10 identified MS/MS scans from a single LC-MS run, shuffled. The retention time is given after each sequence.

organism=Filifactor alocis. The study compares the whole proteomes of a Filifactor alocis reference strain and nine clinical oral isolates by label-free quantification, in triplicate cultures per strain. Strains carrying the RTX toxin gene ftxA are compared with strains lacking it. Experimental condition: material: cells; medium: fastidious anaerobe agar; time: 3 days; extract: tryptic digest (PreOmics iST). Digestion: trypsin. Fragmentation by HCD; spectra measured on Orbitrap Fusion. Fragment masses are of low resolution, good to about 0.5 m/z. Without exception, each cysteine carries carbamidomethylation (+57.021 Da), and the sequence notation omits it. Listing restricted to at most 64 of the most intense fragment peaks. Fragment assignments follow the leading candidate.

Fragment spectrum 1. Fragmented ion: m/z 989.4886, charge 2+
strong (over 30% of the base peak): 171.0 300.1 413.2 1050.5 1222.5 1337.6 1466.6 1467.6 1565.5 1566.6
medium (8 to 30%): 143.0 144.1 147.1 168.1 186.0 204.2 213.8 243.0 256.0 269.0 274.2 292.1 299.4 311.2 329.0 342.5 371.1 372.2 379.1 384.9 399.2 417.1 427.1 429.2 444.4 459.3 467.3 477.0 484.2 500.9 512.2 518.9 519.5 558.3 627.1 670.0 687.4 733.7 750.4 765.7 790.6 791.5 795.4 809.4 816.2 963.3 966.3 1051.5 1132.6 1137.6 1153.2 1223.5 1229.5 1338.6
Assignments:
y(1)	147.1
y(4)	444.4
y(5)	558.3
y(6)	687.4
y(7)	816.2
y(9)	1050.5
y(11)	1222.5
y(12)	1337.6
y(13)	1466.6
y(14)	1565.5
b(2)	171.0
b(3)	300.1
b(4)	413.2
b(5)	512.2
y(2)-NH3	243.0
b(8)-H2O	795.4
a(2)	143.0
a(5)	484.2
y(9) isotope	1051.5
y(11) isotope	1223.5
y(12) isotope	1338.6
y(13) isotope	1467.6
y(14) isotope	1566.6
ID: GIEIVEDGDSFEENALIK, very strong
RT: 85.1 min

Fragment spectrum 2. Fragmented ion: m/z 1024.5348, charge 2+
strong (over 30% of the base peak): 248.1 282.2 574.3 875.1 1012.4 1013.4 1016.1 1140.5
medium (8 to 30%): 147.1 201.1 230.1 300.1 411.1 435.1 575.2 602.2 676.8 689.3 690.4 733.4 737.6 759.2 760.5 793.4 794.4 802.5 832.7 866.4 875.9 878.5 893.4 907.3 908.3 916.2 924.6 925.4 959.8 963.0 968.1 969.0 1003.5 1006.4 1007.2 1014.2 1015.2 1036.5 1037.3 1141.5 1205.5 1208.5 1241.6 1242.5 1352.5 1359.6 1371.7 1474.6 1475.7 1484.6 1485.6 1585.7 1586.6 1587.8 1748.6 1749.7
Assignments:
y(1)	147.1
y(2)	248.1
y(3)	411.1
y(4)	574.3
y(5)	689.3
y(8)	1012.4
y(9)	1140.5
y(10)	1241.6
y(12)	1484.6
y(13)	1585.7
y(13)(2+)	793.4
y(14)(2+)	875.1
y(15)(2+)	924.6
y(16)(2+)	968.1
b(2)	201.1
b(3)	300.1
b(9)	1036.5
b(12)	1359.6
b(13)	1474.6
y(2)-H2O	230.1
b(3)-H2O	282.2
a(4)	435.1
y(4) isotope	575.2
y(5) isotope	690.4
y(8) isotope	1013.4
y(9) isotope	1141.5
y(10) isotope	1242.5
y(12) isotope	1485.6
ID: ISVYTDQTKPLIDYYTK, very strong
RT: 70.7 min

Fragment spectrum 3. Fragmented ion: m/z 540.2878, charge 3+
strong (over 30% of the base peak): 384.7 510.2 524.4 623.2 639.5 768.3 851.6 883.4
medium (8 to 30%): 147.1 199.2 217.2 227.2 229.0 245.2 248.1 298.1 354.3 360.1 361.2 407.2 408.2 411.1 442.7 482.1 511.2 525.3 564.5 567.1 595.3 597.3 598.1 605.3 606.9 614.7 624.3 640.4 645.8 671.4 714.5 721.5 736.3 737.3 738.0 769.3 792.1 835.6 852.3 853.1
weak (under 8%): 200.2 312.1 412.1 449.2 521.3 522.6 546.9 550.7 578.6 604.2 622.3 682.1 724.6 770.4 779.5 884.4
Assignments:
y(1)	147.1
y(2)	248.1
y(3)	361.2
y(4)	524.4
y(5)	671.4
y(6)	768.3
y(6)(2+)	384.7
y(7)	883.4
y(7)(2+)	442.7
b(2)	217.2
b(4)	411.1
b(5)	510.2
b(6)	623.2
b(6)(2+)	312.1
b(7)	736.3
b(13)(2+)	737.3
b(6)-H2O or y(10)(2+)	605.3
b(4) isotope	412.1
b(5) isotope	511.2
y(4) isotope	525.3
b(6) isotope	624.3
y(6) isotope	769.3
y(7) isotope	884.4
ID: SEHGVIIDPFYLTK, very strong
RT: 75.6 min

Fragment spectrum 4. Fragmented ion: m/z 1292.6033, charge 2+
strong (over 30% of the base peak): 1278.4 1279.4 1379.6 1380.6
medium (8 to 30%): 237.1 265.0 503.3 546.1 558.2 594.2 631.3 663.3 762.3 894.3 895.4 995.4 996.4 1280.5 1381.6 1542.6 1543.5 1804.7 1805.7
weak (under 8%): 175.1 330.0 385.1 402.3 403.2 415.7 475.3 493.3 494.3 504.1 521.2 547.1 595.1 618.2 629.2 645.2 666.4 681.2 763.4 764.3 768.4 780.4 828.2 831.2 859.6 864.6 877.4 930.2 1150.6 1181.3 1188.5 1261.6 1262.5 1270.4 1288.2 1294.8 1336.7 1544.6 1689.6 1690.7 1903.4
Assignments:
y(1)	175.1
y(3)	402.3
y(4)	503.3
y(5)	666.4
y(7)	894.3
y(8)	995.4
y(9)	1181.3
y(10)	1278.4
y(11)	1379.6
y(12)	1542.6
y(13)	1689.6
b(2)	265.0
b(4)	493.3
b(5)	594.2
b(6)	681.2
b(8)	895.4
b(14)	1690.7
y(3)-NH3	385.1
y(10)-NH3	1261.6
b(6)-H2O	663.3
a(2)	237.1
y(10)-H2O(2+) or y(10)-NH3(2+)	631.3
b(7)-H2O or y(6)-H2O	762.3
y(14) or b(15)	1804.7
y(4) isotope	504.1
b(5) isotope	595.1
y(8) isotope	996.4
y(10) isotope	1279.4
y(11) isotope	1380.6
y(12) isotope	1543.5
ID: TYIDTSVDFYTPWTNNYTNLR, very strong
RT: 97.3 min

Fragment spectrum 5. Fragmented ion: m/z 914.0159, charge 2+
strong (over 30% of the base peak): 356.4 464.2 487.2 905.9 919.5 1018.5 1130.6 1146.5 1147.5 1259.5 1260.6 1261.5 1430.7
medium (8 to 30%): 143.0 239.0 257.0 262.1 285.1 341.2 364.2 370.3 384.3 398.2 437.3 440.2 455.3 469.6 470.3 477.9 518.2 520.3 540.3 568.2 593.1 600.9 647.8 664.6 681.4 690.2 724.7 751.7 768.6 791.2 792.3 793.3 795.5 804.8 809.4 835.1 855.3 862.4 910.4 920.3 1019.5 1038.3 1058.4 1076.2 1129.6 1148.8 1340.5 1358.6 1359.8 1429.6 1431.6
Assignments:
y(7)	791.2
y(8)	862.4
y(9)	919.5
y(10)	1018.5
y(11)	1146.5
y(12)	1259.5
y(13)	1358.6
y(14)	1429.6
y(16)(2+)	793.3
b(5)	398.2
b(7)	568.2
b(8)	681.4
b(9)	809.4
a(5)	370.3
a(7)	540.3
prec-NH3(2+)	905.9
y(9) isotope	920.3
y(12) isotope	1260.6
ID: LAGGVAVIQVGAATETELK, very strong
RT: 77.4 min

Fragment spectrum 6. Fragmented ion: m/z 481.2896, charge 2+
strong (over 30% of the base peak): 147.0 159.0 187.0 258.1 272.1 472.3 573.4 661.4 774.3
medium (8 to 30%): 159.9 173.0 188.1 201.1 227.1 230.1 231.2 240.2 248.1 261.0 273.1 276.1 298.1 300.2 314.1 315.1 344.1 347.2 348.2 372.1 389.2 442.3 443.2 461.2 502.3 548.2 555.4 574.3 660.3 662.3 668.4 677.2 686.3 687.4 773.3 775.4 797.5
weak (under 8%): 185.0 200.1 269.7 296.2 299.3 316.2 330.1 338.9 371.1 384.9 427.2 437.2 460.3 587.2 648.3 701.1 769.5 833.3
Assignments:
y(1)	147.0
y(4)	502.3
y(5)	573.4
b(4)	460.3
b(2)-H2O	258.1
b(3)-NH3	372.1
b(4)-H2O	442.3
b(6)-H2O	668.4
b(7)-H2O	797.5
a(2)	248.1
b(2) or y(2)	276.1
y(3) or b(3)	389.2
b(5)-H2O or y(5)-H2O	555.4
y(6) or b(6)	686.3
prec-H2O(2+)	472.3
y(5) isotope	574.3
ID: QFIALLEK, very strong
RT: 68.8 min

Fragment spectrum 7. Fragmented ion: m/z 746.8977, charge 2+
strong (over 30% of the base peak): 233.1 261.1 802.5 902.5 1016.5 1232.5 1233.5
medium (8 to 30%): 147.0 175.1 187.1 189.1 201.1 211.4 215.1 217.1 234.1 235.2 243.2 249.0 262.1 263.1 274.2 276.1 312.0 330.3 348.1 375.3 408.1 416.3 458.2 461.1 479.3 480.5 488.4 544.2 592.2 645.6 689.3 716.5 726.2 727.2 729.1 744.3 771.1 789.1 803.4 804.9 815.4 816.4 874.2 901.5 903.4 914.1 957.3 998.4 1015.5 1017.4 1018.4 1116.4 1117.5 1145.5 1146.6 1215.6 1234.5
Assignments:
y(1)	147.0
y(2)	276.1
y(3)	375.3
y(4)	488.4
y(6)	689.3
y(7)	802.5
y(8)	901.5
y(9)	1016.5
y(10)	1145.5
y(11)	1232.5
b(2)	261.1
b(3)	348.1
b(5)	592.2
y(11)-NH3	1215.6
a(2)	233.1
y(7) isotope	803.4
y(9) isotope	1017.4
y(10) isotope	1146.6
y(11) isotope	1233.5
ID: FLSEDVLNSIVEK, very strong
RT: 86.8 min

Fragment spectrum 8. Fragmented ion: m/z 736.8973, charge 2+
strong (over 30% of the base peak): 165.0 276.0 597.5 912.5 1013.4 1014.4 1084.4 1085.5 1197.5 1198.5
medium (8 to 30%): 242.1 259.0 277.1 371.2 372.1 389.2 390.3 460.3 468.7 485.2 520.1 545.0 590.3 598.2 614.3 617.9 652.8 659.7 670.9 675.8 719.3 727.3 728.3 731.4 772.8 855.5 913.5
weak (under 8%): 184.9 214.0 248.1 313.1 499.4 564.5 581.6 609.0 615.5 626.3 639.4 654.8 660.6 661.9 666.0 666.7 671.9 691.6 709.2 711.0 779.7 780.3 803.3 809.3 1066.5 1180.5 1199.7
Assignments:
y(4)	485.2
y(5)	614.3
y(6)	727.3
y(7)	855.5
y(8)	912.5
y(9)	1013.4
y(10)	1084.4
y(11)	1197.5
b(2)	276.0
b(3)	389.2
b(4)	460.3
y(6)-H2O	709.2
y(10)-H2O	1066.5
y(11)-NH3	1180.5
b(2)-NH3	259.0
a(2)	248.1
y(3) or b(3)-H2O	371.2
a(6) or y(11)-H2O(2+)	590.3
b(3) isotope	390.3
y(5) isotope	615.5
y(8) isotope	913.5
y(9) isotope	1014.4
y(10) isotope	1085.5
y(11) isotope	1198.5
ID: FQLATGQLENPVR, very strong
RT: 67.1 min

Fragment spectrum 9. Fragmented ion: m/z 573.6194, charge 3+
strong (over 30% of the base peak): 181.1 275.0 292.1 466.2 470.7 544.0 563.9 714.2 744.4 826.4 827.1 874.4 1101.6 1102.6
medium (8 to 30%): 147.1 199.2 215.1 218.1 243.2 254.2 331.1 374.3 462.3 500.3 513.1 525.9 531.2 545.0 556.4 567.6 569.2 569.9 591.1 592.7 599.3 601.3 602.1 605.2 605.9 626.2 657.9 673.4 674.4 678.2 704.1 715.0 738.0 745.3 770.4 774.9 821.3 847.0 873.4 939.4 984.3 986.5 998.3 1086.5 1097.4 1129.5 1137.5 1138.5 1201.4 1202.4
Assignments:
y(1)	147.1
y(2)	218.1
y(3)	331.1
y(8)	939.4
y(8)(2+)	470.7
y(9)	1086.5
y(9)(2+)	544.0
y(10)	1201.4
y(10)(2+)	601.3
y(11)(2+)	657.9
y(12)(2+)	714.2
b(2)	292.1
b(4)-H2O	500.3
y(10) isotope	1202.4
ID: YQLIDM(ox)ENEHVLAK, very strong
RT: 54.0 min

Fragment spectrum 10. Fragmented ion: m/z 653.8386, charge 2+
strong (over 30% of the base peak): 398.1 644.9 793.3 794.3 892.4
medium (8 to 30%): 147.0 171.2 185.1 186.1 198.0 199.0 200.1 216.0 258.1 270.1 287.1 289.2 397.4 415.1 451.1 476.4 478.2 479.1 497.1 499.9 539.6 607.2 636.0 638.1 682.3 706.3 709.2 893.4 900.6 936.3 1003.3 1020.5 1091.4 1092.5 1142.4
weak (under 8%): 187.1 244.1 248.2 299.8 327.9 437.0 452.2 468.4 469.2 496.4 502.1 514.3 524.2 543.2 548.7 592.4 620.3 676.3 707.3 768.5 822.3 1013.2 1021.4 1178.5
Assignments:
y(1)	147.0
y(5)	607.2
y(6)	706.3
y(7)	793.3
y(8)	892.4
y(9)	1020.5
y(10)	1091.4
y(11)	1178.5
b(2)	216.0
b(3)	287.1
b(4)	415.1
b(5)	514.3
y(2)-H2O	258.1
b(2)-H2O	198.0
b(2)-NH3	199.0
b(3)-NH3	270.1
b(4)-NH3	398.1
b(5)-NH3	497.1
b(7)-H2O	682.3
b(11)-H2O	1142.4
prec-H2O(2+)	644.9
y(6) isotope	707.3
y(7) isotope	794.3
y(8) isotope	893.4
y(9) isotope	1021.4
y(10) isotope	1092.5
ID: QSAQVSVMSLEK, very strong
RT: 53.2 min